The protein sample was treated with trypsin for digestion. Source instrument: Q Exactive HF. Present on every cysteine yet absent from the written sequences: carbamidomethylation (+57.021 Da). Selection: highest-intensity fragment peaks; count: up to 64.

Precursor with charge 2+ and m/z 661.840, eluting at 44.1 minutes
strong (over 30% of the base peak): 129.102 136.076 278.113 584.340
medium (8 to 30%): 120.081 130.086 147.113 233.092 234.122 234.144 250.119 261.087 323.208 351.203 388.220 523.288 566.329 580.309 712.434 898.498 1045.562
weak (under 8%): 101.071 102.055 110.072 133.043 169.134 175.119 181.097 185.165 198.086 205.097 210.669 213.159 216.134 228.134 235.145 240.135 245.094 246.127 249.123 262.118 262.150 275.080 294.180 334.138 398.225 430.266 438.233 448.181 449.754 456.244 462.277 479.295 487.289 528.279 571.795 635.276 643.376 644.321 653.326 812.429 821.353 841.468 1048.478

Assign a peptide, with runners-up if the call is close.
YNFGEKPGPVSK, 0.99

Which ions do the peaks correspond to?
m/z 102.055: imm. E
m/z 120.081: imm. F
m/z 129.102: y1-H2O
m/z 130.086: y1-NH3
m/z 136.076: imm. Y
m/z 147.113: y1
m/z 205.097: FG internal
m/z 216.134: y2-H2O
m/z 234.122: NF-CO internal
m/z 234.144: y2
m/z 250.119: a2
m/z 261.087: b2-NH3
m/z 262.118: NF internal
m/z 278.113: b2
m/z 334.138: FGE internal
m/z 351.203: PGPV internal
m/z 430.266: y4
m/z 438.233: PGPVS internal
m/z 448.181: NFGE internal
m/z 449.754: y9^2
m/z 487.289: y5
m/z 523.288: y10^2
m/z 566.329: y6-H2O
m/z 571.795: y11-NH3^2
m/z 580.309: y11^2
m/z 584.340: y6
m/z 653.326: p-NH3^2
m/z 712.434: y7
m/z 898.498: y9
m/z 1045.562: y10

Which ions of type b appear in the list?
b2.

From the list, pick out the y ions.
y1, y2, y4, y5, y6, y7, y9, y10 and y11.